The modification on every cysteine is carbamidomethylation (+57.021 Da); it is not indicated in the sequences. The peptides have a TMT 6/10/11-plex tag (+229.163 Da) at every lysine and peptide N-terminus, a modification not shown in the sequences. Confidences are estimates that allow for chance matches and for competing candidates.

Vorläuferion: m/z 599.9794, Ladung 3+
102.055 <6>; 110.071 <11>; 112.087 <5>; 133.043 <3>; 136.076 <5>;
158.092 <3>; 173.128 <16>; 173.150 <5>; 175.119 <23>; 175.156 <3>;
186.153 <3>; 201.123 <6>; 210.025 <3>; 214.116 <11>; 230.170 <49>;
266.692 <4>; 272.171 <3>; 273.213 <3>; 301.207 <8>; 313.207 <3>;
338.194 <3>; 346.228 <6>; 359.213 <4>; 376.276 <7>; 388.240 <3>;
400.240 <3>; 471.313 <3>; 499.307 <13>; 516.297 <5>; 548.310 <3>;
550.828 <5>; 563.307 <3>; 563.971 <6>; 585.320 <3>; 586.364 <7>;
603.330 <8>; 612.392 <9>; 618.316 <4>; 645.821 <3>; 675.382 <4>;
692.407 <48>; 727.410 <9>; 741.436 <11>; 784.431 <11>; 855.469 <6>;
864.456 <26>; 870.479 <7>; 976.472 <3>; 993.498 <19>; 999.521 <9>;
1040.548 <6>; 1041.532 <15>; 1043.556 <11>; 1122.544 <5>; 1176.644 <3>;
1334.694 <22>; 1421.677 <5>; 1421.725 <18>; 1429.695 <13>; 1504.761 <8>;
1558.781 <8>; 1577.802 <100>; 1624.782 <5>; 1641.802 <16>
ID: M(ox)SVIEEGDCKR
Reliability: firm, 99%
Mods: oxidation on M1; Calculated monoisotopic mass: 1796.9167 Da; Precursor error: -0.2 ppm; Intensity explained: 44%; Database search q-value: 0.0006; Source protein: Glycogen phosphorylase, brain form (PYGB, P11216); Organism: Homo sapiens
Fragment matches: 175.119 -> y1+ +R; 266.692 -> y2++ +K; 692.407 -> y3+ +C; 864.456 -> y5+ +GD; 993.498 -> y6+ +E; 1122.544 -> y7+ +E; 618.316 -> y8++ +I; 1334.694 -> y9+ +V; 1421.725 -> y10+ +S; 563.307 -> b3+ +M(ox)SV; 158.092 -> y1-NH3+; 675.382 -> y3-NH3+; 338.194 -> y3-NH3++; 976.472 -> y6-NH3+; 400.240 -> b2-CH4SO+; 499.307 -> b3-CH4SO+; 612.392 -> b4-CH4SO+; 741.436 -> b5-CH4SO+; 870.479 -> b6-CH4SO+; 102.055 -> immonium E; 112.087 -> immonium R-NH3; 133.043 -> immonium C(cam); 230.170 -> whole tag

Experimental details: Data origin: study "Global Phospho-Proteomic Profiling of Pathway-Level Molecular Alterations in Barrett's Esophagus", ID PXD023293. The sample material stems from Homo sapiens. Experimental condition: material: esophageal biopsy; multiplexed: Barrett's esophagus, paired adjacent normal and non-Barrett's control biopsies. Digestion enzyme: trypsin. Acquisition instrument: Q Exactive HF-X. The peak lists were processed by MaxQuant, which moves fragments of known charge to their 1+ m/z.